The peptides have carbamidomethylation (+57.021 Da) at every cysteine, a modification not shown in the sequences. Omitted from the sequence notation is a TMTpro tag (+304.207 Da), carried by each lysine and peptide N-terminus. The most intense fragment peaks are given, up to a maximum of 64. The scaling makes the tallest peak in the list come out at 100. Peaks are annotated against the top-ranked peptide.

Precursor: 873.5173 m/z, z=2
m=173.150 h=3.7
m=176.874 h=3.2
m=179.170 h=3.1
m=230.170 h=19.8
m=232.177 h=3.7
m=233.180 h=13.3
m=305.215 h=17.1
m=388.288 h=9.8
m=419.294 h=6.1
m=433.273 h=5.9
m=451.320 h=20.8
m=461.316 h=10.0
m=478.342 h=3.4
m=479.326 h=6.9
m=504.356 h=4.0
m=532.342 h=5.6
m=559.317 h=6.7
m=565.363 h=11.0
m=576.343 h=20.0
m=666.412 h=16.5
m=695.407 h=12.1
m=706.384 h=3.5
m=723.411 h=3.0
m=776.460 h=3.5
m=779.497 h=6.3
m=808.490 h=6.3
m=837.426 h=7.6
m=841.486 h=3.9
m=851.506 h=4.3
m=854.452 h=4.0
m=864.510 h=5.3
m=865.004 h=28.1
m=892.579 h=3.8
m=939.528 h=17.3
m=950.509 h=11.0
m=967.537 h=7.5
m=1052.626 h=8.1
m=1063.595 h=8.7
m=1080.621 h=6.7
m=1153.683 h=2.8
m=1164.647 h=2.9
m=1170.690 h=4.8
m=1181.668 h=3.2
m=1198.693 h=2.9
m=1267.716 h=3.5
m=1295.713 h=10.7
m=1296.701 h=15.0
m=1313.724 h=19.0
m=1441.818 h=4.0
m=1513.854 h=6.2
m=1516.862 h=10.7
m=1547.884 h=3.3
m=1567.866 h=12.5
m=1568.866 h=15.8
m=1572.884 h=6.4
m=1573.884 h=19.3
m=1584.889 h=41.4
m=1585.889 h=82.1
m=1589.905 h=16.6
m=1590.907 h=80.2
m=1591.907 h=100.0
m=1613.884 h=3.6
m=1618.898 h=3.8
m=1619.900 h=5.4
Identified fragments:
451.320,y1 +K
565.363,y2 +N
666.412,y3 +T
779.497,y4 +I
892.579,y5 +L
1170.690,y7 +FM
461.316,b1 +R
576.343,b2 +D
723.411,b3 +F
854.452,b4 +M
967.537,b5 +L
1080.621,b6 +I
1181.668,b7 +T
1295.713,b8 +N
1267.716,y8-H2O
559.317,b2-NH3
706.384,b3-NH3
837.426,b4-NH3
950.509,b5-NH3
1063.595,b6-NH3
1164.647,b7-NH3
1052.626,a6
864.510,prec-H2O++
865.004,prec-NH3++
305.215,intact tag
Match: RDFMLITNK
Match confidence: confident, 99%
Formula: C66[13C]14H134N16[15N]4O20S; Calculated monoisotopic mass: 1745.0155 Da; Precursor mass error: +2.6 ppm; Matched intensity: 28%; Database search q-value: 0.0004; Organism: Homo sapiens; Observed mass: 1745.020 Da; Order taken from the database: none

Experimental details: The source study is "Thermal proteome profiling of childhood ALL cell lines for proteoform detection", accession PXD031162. Sample species: Homo sapiens. Sample conditions: material: cells; health: childhood B cell precursor acute lymphoblastic leukemia; extract: soluble protein after heat treatment; fraction: 56. The digesting enzyme was trypsin. Instrument: Q Exactive HF; fragmentation: HCD.